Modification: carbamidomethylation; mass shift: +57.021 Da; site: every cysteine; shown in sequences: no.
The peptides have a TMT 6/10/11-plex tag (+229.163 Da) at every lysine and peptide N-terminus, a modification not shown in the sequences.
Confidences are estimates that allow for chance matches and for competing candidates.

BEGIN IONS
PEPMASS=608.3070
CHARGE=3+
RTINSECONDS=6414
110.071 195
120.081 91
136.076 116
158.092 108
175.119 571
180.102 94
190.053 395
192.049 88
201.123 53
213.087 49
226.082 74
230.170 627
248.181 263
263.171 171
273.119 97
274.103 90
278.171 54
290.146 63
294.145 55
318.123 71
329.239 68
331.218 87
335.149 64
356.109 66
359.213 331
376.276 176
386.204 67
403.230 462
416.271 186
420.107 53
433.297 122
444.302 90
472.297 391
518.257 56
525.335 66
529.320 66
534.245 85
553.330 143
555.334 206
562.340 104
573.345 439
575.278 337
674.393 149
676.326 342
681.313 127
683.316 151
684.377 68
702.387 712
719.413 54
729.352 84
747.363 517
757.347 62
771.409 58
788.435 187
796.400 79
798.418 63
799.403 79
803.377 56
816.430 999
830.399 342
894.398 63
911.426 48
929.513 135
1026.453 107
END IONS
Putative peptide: EITENLM[Oxidation]ATGDLDR, high
PTMs: oxidation on M7 | Formula: C72[13C]4H128N19[15N]O29S | Mass error: +0.6 ppm | Bonds covered: 13 of 13 | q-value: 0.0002 | Measured neutral mass: 1821.899 Da | Residues whose order the peaks leave open: none
What each peak is: 816.430: b5, 702.387: b4, 230.170: cleaved tag, 175.119: y1, 747.363: y7, 403.230: y3, 573.345: b3, 472.297: b2, 676.326: y6, 830.399: y8-CH4SO, 575.278: y5, 359.213: b1, 555.334: b3-H2O, 788.435: a5, 674.393: a4, 929.513: b6, 158.092: y1-NH3, 273.119: y2-NH3, 444.302: a2, 274.103: internal TGD, 331.218: a1, 729.352: y7-H2O, 799.403: b5-NH3, 684.377: b4-H2O, 386.204: y3-NH3, 894.398: y8, 290.146: y2, 798.418: b5-H2O, 518.257: y4

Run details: The sample comes from Sus scrofa domesticus. Recorded for this sample: material: lung tissue; tmt mix: control and hydrogen sulfide inhalation lung samples; fraction: fraction 4. Protein cleavage by trypsin. How were the spectra acquired? On Orbitrap Fusion Lumos, using HCD.